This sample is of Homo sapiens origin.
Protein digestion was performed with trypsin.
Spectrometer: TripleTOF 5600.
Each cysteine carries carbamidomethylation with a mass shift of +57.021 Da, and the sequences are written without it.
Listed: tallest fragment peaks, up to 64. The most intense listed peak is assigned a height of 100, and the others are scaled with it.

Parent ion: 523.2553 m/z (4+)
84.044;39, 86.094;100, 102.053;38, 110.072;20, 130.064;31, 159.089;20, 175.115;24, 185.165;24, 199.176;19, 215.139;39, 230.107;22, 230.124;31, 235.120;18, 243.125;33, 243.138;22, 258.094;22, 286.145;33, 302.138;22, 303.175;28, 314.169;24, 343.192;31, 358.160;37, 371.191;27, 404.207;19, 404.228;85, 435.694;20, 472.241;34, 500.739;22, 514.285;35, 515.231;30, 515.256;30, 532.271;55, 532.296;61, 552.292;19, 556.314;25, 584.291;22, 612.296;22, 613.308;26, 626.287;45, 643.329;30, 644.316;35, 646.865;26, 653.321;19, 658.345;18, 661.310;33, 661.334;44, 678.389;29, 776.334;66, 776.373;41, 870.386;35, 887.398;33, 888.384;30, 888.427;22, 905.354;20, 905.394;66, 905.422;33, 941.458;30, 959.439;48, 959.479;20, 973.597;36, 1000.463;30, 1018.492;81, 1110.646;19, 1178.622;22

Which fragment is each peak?
- 84.04: E-H2O immonium
- 86.09: L/I immonium
- 303.18: y2
- 314.17: int. EAI
- 343.19: b3
- 358.16: int. LED
- 371.19: int. QLE
- 404.23: y3
- 472.24: b4
- 500.74: y8-H2O^2
- 515.26: y4-NH3
- 661.33: y5
- 870.39: b7-H2O
- 887.40: y7-H2O
- 888.38: y7-NH3
- 888.43: b7
- 905.39: y7
- 959.44: b8
- 1000.46: y8-H2O
- 1018.49: y8

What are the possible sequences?
  TQLEWTEAILEDEQTQR: fairly high, 90%
  TLQEWTEAILEDEQTQR: very low, 5%
Two adjacent residues could be the other way round.

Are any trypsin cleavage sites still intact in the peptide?
No site was missed.

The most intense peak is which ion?
At m/z 86.094: L/I immonium, corresponding to the immonium ion of leucine or isoleucine.

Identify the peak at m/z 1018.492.
Assignment for m/z 1018.492: y8, i.e. the last 8 residues (LEDEQTQR), charge 1+.